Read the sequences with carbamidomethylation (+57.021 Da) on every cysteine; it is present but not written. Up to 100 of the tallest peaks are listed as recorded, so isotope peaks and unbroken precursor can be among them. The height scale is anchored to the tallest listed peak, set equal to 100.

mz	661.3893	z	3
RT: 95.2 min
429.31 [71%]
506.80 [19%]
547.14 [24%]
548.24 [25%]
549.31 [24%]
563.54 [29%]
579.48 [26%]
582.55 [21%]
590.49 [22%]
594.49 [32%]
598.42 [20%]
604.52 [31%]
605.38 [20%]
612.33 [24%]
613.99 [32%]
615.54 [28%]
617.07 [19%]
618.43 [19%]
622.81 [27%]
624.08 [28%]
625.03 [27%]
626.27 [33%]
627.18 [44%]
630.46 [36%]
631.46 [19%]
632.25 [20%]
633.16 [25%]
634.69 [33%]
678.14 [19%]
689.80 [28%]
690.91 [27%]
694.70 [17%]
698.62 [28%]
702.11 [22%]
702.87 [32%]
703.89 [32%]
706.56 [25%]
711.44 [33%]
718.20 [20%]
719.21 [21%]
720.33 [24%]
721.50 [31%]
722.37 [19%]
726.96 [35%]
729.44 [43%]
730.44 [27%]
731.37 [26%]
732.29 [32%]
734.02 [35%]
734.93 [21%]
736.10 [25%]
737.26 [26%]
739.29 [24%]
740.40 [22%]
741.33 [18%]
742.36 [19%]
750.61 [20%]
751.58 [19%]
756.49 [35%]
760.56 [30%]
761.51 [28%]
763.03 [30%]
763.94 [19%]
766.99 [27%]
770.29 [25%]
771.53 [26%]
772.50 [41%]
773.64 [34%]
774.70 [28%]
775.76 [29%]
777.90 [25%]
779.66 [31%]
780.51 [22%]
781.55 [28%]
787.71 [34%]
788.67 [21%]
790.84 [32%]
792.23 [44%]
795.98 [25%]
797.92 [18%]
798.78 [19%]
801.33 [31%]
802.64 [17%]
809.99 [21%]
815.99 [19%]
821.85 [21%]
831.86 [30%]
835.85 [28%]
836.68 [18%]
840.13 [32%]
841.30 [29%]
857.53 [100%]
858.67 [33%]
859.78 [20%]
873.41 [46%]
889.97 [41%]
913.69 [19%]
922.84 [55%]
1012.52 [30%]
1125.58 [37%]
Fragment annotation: 604.52 y_6, 760.56 y_8 +GV, 857.53 y_9 +P, 613.99 y_13(2+), 627.18 b_6, 756.49 b_7 +E, 1012.52 b_10 +GKA, 506.80 b_10(2+), 1125.58 b_11 +L, 563.54 b_11(2+), 689.80 b_14(2+) +PGV, 831.86 b_17(2+) +VAL, 858.67 y_9+i
Putative peptide: ASLELLEGKALPGVVALSSK
Reliability: 0.99
Other contenders: none found
Theoretical neutral mass: 1981.1459 Da
Precursor mass error: +0.1 ppm
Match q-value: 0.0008
From protein: Phosphoglycerate kinase (pgk1, O60101)
Position in protein: 395-414
Protein's organism: Schizosaccharomyces pombe
Observed mass: 1981.146 Da
Peptide ends: one end was not made by the enzyme

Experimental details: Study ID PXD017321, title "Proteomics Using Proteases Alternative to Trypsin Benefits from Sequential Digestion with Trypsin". The sample was obtained from Schizosaccharomyces pombe OY26. Recorded for this sample: strain: oy26; material: whole cell lysate; extract: in-gel digest with AspN. The sample was digested using Asp-N. Precursors were fragmented using CID; instrument: LTQ Orbitrap Elite. Expect fragment mass errors of up to 0.5 m/z.